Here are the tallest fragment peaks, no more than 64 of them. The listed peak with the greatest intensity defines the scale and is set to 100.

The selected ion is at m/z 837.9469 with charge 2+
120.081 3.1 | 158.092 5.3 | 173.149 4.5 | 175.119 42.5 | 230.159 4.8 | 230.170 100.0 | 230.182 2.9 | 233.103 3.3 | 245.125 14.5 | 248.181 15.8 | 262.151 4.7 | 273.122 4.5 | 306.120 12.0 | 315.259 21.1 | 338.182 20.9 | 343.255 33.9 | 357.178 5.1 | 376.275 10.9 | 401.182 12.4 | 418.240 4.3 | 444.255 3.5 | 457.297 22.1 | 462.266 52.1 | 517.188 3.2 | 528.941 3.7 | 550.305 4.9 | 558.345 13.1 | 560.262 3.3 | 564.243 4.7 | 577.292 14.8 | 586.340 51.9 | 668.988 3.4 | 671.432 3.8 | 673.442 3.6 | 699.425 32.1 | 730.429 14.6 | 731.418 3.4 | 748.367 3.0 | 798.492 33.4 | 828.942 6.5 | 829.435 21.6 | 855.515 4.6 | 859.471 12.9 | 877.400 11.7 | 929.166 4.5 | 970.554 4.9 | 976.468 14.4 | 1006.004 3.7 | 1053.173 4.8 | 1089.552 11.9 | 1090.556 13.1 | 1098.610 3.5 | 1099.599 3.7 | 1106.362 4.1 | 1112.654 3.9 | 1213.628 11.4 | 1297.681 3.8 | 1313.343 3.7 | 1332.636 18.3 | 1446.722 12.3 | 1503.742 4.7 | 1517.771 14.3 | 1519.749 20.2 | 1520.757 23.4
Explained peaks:
tag ion	230.17
y4	462.27
b3	586.34
y1	175.12
b1	343.26
b5	798.49
b4	699.43
b2	457.30
precursor-17^2	829.44
a1	315.26
y12	1332.64
y5	577.29
y2-17	245.13
y9	976.47
a3	558.35
y10 iso1	1090.56
y10	1089.55
y8	877.40
b9	1213.63
precursor-18^2	828.94
y1-17	158.09
int. NEI	357.18
y2	262.15
b6	855.52
a4	671.43
y4-18	444.26
y5-17	560.26
Rank 1: (tmt)-LNEIVGNEDTVSR
Reliability: firm
PTMs: a TMT 6/10/11-plex tag on the N-terminus | Chemical formula: C67[13C]4H120N19[15N]O26 | Share of listed intensity explained: 68% | Organism: Homo sapiens | Residues whose order the peaks leave open: N7-E8, T10-V11

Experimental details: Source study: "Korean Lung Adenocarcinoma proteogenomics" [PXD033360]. Organism(s): Homo sapiens. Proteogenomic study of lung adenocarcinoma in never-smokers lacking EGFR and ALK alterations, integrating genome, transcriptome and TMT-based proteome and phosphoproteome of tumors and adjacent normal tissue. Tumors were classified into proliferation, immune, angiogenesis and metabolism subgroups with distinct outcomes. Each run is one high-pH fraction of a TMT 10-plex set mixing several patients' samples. Sample conditions: material: lung tissue; clinical group: never-smoker lung adenocarcinoma without EGFR or ALK alteration; extract: tryptic peptides, high-pH reversed-phase fraction, global proteome; fraction: 7. Protease used: trypsin. The peptide ions were fragmented by HCD; the mass spectrometer was Q Exactive.